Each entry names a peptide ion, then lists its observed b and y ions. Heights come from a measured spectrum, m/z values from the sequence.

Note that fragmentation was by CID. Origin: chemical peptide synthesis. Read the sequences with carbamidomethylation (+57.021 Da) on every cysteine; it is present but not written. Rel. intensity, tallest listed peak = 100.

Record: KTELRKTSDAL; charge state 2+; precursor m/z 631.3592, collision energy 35
530.293 : 100 b9 2+
565.812 : 90 b10 2+
567.312 : 64 y10 2+
903.526 : 18 y8
1133.616 : 18 y10
756.473 : 14 b6
1032.568 : 14 y9
516.788 : 8 y9 2+
857.520 : 7 b7
790.442 : 6 y7
452.267 : 5 y8 2+
472.277 : 5 b4
359.193 : 3 b3
203.139 : 2 y2
230.150 : 2 b2
429.264 : 2 b7 2+
506.246 : 2 y5
1059.579 : 2 b9
405.198 : 1 y4
944.552 : 1 b8

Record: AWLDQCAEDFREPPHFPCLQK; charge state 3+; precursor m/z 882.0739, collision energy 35
1194.049 : 100 y19 2+
1137.507 : 80 y18 2+
778.396 : 44 y12 2+
1079.994 : 39 y17 2+
858.378 : 37 b14 2+
1089.431 : 26 b9
562.289 : 25 y9 2+
835.909 : 24 y13 2+
645.339 : 19 y5
792.407 : 19 y6
1000.441 : 16 b16 2+
1249.554 : 14 b20 2+
1185.525 : 13 b19 2+
1521.643 : 13 b12
1015.964 : 12 y16 2+
900.430 : 11 y14 2+
845.361 : 10 b7
926.907 : 10 b15 2+
935.949 : 10 y15 2+
1026.519 : 9 y8
1252.614 : 9 y10
704.861 : 8 y11 2+
761.325 : 8 b12 2+
809.851 : 8 b13 2+
1123.572 : 8 y9
1128.983 : 8 b18 2+
696.804 : 7 b11 2+
774.324 : 7 b6
258.124 : 6 b2
1236.499 : 6 b10
465.237 : 5 y7 2+
486.235 : 5 b4
929.466 : 5 y7
974.404 : 5 b8
371.208 : 4 b3
1048.968 : 4 b17 2+
1287.089 : 4 y20 2+
1555.784 : 4 y12
513.763 : 3 y8 2+
614.293 : 3 b5
388.255 : 2 y3
548.286 : 2 y4
626.811 : 2 y10 2+
1392.600 : 2 b11
1618.695 : 2 b13
396.707 : 1 y6 2+

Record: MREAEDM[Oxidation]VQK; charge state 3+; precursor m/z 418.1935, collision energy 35
553.734 : 100 b9 2+
309.139 : 69 b5 2+
374.240 : 52 y3
636.302 : 51 y5
489.705 : 45 b8 2+
147.113 : 38 y1
318.655 : 38 y5 2+
561.266 : 38 y9 2+
440.170 : 31 b7 2+
488.229 : 31 b4
521.275 : 30 y4
617.271 : 30 b5
366.653 : 25 b6 2+
244.618 : 15 b4 2+
275.171 : 15 y2
288.149 : 13 b2
261.141 : 10 y4 2+
879.333 : 10 b7
383.176 : 8 y6 2+
732.298 : 7 b6
209.099 : 6 b3 2+
483.216 : 6 y8 2+
765.345 : 6 y6
978.402 : 3 b8

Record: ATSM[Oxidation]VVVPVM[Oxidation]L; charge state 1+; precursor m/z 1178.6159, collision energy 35
475.258 : 100 y4
704.365 : 85 b7
900.486 : 32 b9
574.327 : 25 y5
1047.521 : 24 b10
605.296 : 10 b6
673.395 : 6 y6
801.417 : 4 b8
1006.531 : 3 y9
919.499 : 2 y8
378.206 : 1 y3
506.228 : 1 b5

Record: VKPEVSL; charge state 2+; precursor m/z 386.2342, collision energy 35
544.298 : 100 y5
228.171 : 47 b2
640.366 : 18 b6
219.134 : 13 y2
553.334 : 12 b5
132.102 : 7 y1
320.687 : 4 b6 2+
454.266 : 3 b4
672.393 : 3 y6
318.202 : 2 y3
227.637 : 1 b4 2+